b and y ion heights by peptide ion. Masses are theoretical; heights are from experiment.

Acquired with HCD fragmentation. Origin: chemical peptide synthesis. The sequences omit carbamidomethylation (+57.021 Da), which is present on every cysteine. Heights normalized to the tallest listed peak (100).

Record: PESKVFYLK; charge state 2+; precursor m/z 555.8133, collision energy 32
[
147.113 / 69 "y1"
227.103 / 81 "b2"
260.197 / 46 "y2"
314.135 / 16 "b3"
423.260 / 20 "y3"
442.230 / 20 "b4"
507.287 / 9 "y8++"
541.298 / 21 "b5"
570.329 / 45 "y4"
669.397 / 30 "y5"
688.366 / 12 "b6"
797.492 / 14 "y6"
851.430 / 28 "b7"
884.524 / 100 "y7"
964.514 / 15 "b8"
1013.567 / 54 "y8"
]

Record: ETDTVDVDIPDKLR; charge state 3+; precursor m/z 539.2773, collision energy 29
[
175.119 / 7 "y1"
231.098 / 4 "b2"
288.203 / 2 "y2"
314.692 / 30 "y5++"
371.235 / 22 "y6++"
416.298 / 12 "y3"
428.748 / 11 "y7++"
447.172 / 1 "b4"
478.282 / 20 "y8++"
531.325 / 6 "y4"
535.796 / 87 "y9++"
585.330 / 51 "y10++"
628.378 / 100 "y5"
635.854 / 19 "y11++"
693.367 / 19 "y12++"
741.462 / 14 "y6"
743.891 / 4 "y13++"
856.489 / 30 "y7"
955.557 / 6 "y8"
1070.584 / 13 "y9"
1169.652 / 1 "y10"
]

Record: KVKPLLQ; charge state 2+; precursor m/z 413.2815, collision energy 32
[
147.076 / 100 "y1"
228.171 / 15 "b2"
260.160 / 33 "y2"
340.247 / 4 "b6++"
356.266 / 11 "b3"
453.318 / 6 "b4"
470.297 / 34 "y4"
566.402 / 11 "b5"
598.392 / 33 "y5"
679.487 / 27 "b6"
697.461 / 25 "y6"
]

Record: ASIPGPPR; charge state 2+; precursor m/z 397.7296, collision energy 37
[
159.076 / 4 "b2"
175.119 / 7 "y1"
262.153 / 26 "y5++"
272.172 / 6 "y2"
369.224 / 22 "y3"
426.246 / 58 "y4"
523.299 / 100 "y5"
636.383 / 2 "y6"
]

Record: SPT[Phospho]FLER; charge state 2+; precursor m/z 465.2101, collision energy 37
[
175.119 / 53 "y1"
185.092 / 30 "b2"
282.661 / 6 "y4++"
304.162 / 27 "y2"
366.106 / 4 "b3"
417.246 / 73 "y3"
421.694 / 8 "y6++"
564.314 / 100 "y4"
]

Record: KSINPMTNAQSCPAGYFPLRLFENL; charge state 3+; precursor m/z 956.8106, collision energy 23
[
246.145 / 2 "y2"
443.261 / 1 "b4"
501.293 / 1 "y8++"
543.274 / 1 "b10++"
574.827 / 1 "y9++"
586.790 / 1 "b11++"
666.805 / 4 "b12++"
750.850 / 2 "b14++"
768.914 / 10 "y13++"
772.402 / 1 "b7"
779.361 / 2 "b15++"
860.893 / 4 "b16++"
886.445 / 1 "b8"
934.427 / 3 "b17++"
956.475 / 100 "y16++"
957.482 / 29 "b9"
1001.578 / 7 "y8"
1085.541 / 2 "b10"
1148.646 / 3 "y9"
1172.573 / 1 "b11"
1174.088 / 2 "b21++"
1247.622 / 2 "b22++"
1312.143 / 2 "b23++"
1332.604 / 2 "b12"
1368.731 / 2 "y11"
]

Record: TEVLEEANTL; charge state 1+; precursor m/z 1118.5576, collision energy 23
[
330.166 / 10 "b3"
547.272 / 14 "y5"
572.293 / 17 "b5"
676.315 / 16 "y6"
701.335 / 45 "b6"
772.372 / 60 "b7"
789.399 / 11 "y7"
886.415 / 34 "b8"
888.467 / 11 "y8"
987.463 / 100 "b9"
]

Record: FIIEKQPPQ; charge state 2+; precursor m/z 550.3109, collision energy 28
[
244.129 / 18 "y2"
261.160 / 47 "b2"
341.182 / 100 "y3"
374.244 / 5 "b3"
420.235 / 14 "y7++"
428.750 / 2 "b7++"
469.241 / 6 "y4"
503.286 / 3 "b4"
597.336 / 18 "y5"
726.378 / 35 "y6"
759.440 / 12 "b6"
839.462 / 71 "y7"
856.493 / 5 "b7"
952.546 / 4 "y8"
]

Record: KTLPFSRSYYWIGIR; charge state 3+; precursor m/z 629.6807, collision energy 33
[
175.119 / 13 "y1"
230.150 / 4 "b2"
288.203 / 1 "y2"
343.234 / 4 "b3"
345.224 / 5 "y3"
458.309 / 4 "y4"
644.388 / 4 "y5"
650.844 / 3 "y10++"
724.378 / 6 "y11++"
772.904 / 100 "y12++"
807.451 / 3 "y6"
829.446 / 39 "y13++"
879.970 / 55 "y14++"
1057.547 / 3 "y8"
]